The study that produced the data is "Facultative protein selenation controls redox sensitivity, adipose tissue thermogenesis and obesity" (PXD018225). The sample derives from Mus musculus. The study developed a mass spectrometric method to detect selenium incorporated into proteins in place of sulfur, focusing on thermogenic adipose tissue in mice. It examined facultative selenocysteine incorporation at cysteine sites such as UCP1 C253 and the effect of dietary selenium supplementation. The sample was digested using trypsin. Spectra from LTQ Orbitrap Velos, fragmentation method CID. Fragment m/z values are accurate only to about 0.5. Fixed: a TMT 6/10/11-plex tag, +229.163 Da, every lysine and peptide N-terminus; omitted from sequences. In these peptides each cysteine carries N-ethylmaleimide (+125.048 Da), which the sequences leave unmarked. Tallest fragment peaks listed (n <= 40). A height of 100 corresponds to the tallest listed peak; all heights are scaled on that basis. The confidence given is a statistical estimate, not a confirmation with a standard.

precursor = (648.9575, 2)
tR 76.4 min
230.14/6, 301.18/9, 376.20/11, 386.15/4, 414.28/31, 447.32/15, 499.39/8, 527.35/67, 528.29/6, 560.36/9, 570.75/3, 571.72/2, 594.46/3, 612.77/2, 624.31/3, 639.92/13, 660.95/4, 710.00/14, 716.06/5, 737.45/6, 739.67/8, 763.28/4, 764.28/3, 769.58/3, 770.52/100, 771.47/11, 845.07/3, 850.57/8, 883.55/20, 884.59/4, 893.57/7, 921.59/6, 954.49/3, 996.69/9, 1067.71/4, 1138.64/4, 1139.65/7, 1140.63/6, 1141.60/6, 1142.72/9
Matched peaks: 376.20 = y1, 447.32 = y2, 560.36 = y3, 770.52 = y5, 883.55 = y6, 996.69 = y7, 301.18 = b1, 414.28 = b2, 527.35 = b3, 624.31 = b4, 737.45 = b5, 850.57 = b6, 921.59 = b7, 499.39 = a3, 893.57 = a7, 639.92 = parent-H2O^2, 528.29 = b3 13C, 771.47 = y5 13C, 884.59 = y6 13C
Ranked matches:
1. ALLPILAK 99%
Molecular formula: C57[13C]8H115N11[15N]2O13 | Matched intensity: 77% | Source protein: Pentatricopeptide repeat-containing protein 1, mitochondrial (Ptcd1, Q8C2E4) | Stretches of unproven order: none